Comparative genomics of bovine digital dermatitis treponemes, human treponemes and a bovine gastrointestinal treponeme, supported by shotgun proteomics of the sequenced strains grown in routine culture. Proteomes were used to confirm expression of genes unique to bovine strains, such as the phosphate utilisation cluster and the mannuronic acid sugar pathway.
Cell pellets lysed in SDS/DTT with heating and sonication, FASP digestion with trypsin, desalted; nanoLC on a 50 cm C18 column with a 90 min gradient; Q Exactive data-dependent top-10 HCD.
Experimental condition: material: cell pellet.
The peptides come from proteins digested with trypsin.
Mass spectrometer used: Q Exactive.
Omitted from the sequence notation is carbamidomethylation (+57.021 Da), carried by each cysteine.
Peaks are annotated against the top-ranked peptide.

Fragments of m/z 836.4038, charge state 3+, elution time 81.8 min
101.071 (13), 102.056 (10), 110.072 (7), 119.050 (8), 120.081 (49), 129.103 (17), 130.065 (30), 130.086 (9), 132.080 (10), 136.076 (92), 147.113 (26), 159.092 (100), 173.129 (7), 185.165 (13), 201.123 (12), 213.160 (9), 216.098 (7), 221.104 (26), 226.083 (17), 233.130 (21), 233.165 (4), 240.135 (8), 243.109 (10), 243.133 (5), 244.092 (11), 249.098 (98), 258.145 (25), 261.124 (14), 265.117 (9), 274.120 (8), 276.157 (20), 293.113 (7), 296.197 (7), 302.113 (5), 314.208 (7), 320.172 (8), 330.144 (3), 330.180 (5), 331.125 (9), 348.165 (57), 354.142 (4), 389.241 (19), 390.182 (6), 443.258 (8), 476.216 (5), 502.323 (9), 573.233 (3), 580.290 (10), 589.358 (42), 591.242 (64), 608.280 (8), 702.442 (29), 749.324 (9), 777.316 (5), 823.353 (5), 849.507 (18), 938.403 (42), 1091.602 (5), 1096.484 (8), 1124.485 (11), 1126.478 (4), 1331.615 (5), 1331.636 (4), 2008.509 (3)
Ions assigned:
- 101.071: imm Q
- 102.056: imm E
- 110.072: imm H
- 120.081: imm F
- 129.103: y1-H2O
- 130.086: y1-NH3
- 136.076: imm Y
- 147.113: y1
- 159.092: imm W
- 173.129: int(IS-CO)
- 201.123: int(IS)
- 216.098: int(SQ)
- 221.104: a2
- 233.130: int(PY-CO)
- 243.109: int(NQ)
- 243.133: int(IE)
- 244.092: int(QD)
- 249.098: b2
- 258.145: y2-H2O
- 261.124: int(PY)
- 265.117: int(YE-CO)
- 274.120: int(DW-CO)
- 276.157: y2
- 293.113: int(YE)
- 296.197: int(ISL-H2O)
- 302.113: int(DW)
- 314.208: int(ISL)
- 320.172: a3
- 331.125: int(SQD)
- 348.165: b3
- 389.241: y3
- 390.182: int(NQF)
- 476.216: int(PYSQ)
- 502.323: y4
- 580.290: a5
- 589.358: y5
- 591.242: int(PYSQD)
- 608.280: b5
- 702.442: y6
- 849.507: y7
- 938.403: b8
- 1091.602: y9
- 1096.484: a9
- 1124.485: b9
Candidates, best first:
- [-17.0265]-QHVPYSQDWYENQFISLIEK (prob. 0.99)
Formula: C117H163N27O35 | Calculated mass: 2506.1805 Da | Mass error: +3.6 ppm | Share of listed intensity explained: 86% | Cleavages seen: 13 of 19 | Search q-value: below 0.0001 | Protein match: Uncharacterized protein (HMPREF9195_00012, A0AA87NU35) | Stretches of unproven order: Q1-H2, P4-Y5, S6-D8, Y10-E11, N12-Q13